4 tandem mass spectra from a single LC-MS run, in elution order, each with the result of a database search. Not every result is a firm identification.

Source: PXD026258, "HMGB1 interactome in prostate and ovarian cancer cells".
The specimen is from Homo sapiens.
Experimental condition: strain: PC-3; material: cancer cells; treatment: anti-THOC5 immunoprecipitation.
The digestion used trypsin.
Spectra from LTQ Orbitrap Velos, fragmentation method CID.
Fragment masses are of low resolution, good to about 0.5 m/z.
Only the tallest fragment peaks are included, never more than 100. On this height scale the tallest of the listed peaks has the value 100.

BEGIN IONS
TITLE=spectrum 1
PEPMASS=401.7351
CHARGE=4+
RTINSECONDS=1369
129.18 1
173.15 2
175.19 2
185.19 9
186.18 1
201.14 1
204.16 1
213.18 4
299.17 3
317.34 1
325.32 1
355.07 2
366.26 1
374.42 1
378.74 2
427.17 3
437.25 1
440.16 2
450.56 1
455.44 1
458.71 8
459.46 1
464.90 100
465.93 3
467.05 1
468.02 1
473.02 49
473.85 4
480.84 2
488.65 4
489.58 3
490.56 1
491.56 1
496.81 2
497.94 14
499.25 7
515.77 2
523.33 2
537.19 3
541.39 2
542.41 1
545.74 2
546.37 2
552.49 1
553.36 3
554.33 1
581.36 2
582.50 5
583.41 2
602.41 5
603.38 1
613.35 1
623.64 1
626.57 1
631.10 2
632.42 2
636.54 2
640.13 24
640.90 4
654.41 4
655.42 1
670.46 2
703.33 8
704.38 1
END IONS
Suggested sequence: KVSSLSGKTEEVVLK (low, 40%)
Fragment annotation: [(473.02, "y8++"), (602.41, "b6"), (603.38, "b6 isotope")]

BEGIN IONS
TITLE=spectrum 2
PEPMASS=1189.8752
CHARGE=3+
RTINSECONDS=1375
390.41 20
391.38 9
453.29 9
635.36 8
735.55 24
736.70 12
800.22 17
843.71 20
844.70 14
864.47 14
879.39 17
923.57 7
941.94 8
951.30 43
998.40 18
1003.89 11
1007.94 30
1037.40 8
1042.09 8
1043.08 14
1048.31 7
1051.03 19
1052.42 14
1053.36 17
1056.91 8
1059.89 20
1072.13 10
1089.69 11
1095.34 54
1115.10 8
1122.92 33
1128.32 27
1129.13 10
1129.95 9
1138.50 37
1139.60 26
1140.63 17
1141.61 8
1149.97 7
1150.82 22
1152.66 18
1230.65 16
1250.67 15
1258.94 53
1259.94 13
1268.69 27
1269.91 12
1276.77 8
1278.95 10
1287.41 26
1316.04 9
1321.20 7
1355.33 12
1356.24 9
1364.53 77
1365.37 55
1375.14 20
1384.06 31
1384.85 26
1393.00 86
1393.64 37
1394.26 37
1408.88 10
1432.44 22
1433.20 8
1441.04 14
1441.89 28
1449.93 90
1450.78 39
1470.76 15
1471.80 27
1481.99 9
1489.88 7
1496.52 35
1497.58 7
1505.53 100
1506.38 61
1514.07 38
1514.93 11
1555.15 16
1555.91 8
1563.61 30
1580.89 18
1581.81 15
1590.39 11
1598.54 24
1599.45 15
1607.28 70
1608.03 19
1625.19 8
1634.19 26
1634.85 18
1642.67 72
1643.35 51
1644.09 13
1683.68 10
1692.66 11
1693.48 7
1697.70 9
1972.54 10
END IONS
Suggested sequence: NAVASVQNGPGGGPSSSSIGSASKSDESSTEETDKSR (high, 99%)
Formula: C140H231N45O64
Taxon: Homo sapiens
Fragment annotation: [(390.41, "y3"), (735.55, "y6"), (736.70, "y6 isotope"), (864.47, "y7"), (951.30, "y18++"), (1007.94, "y19++"), (1051.03, "y20++"), (1052.42, "y9 or b12"), (1095.34, "y34+++"), (1128.32, "y35+++"), (1138.50, "y22++"), (1150.82, "b26++"), (1258.94, "y25++ or b28++"), (1268.69, "y11"), (1287.41, "y26++"), (1316.04, "y27++"), (1355.33, "y28-H2O++"), (1364.53, "y28++"), (1393.00, "y29++"), (1449.93, "y30++"), (1470.76, "y13"), (1481.99, "b32++"), (1514.07, "y31++"), (1563.61, "y32++"), (1598.54, "y14"), (1599.45, "y14 isotope"), (1642.67, "y34++"), (1697.70, "b36++")]

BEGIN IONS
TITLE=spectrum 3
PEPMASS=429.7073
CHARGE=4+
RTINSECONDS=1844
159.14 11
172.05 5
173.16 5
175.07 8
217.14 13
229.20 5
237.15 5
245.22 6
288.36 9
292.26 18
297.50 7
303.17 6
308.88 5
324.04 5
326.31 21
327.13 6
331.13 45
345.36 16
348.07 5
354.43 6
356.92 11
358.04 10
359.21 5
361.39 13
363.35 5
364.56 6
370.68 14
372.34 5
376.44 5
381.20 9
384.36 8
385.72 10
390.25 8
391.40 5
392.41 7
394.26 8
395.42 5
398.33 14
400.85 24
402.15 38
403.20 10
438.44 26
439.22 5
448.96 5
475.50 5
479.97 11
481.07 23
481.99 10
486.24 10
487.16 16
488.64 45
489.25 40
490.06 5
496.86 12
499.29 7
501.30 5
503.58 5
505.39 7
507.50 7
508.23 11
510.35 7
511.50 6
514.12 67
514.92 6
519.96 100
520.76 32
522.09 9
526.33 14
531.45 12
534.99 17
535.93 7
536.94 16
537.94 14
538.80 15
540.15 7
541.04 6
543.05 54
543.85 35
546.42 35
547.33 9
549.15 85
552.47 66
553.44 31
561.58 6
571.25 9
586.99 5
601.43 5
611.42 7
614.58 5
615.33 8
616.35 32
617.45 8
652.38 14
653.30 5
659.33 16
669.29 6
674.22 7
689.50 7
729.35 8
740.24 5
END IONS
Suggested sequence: ASVHCLETGEYTHIR (fairly high, 90%)
Taxon: Homo sapiens
Fragment annotation: [(159.14, "b2"), (175.07, "y1"), (288.36, "y2"), (345.36, "y5++"), (370.68, "b7++"), (438.44, "y7++"), (487.16, "y12+++"), (488.64, "y8++"), (514.12, "b10++"), (519.96, "y13+++"), (526.33, "y4"), (549.15, "y14+++"), (611.42, "b6"), (689.50, "y5"), (740.24, "b7")]

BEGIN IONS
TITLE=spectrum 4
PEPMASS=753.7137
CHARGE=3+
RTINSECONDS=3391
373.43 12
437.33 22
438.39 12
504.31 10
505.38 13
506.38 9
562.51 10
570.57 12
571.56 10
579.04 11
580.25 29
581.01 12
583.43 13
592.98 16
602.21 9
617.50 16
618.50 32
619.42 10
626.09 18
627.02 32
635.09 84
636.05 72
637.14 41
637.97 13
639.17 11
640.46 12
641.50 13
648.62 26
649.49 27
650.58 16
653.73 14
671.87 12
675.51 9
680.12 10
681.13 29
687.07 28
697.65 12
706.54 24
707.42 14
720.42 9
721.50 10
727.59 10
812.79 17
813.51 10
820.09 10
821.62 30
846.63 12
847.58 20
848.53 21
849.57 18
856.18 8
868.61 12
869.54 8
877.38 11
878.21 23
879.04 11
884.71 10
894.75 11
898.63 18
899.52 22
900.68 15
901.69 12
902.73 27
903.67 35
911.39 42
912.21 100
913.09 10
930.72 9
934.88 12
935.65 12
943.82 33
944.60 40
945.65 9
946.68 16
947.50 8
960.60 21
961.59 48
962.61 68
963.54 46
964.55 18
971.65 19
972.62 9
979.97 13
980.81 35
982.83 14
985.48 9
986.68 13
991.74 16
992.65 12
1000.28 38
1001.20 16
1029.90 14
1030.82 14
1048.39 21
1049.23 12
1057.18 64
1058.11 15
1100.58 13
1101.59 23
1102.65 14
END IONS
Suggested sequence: EYPNSGPQLLGGILADEMGLGK (fairly high, 90%)
Formula: C99H159N25O33S
Taxon: Homo sapiens
Fragment annotation: [(504.31, "b4"), (505.38, "y5"), (579.04, "b11++"), (720.42, "b14++"), (813.51, "b16++"), (935.65, "y19++"), (943.82, "b18++"), (1057.18, "b21++")]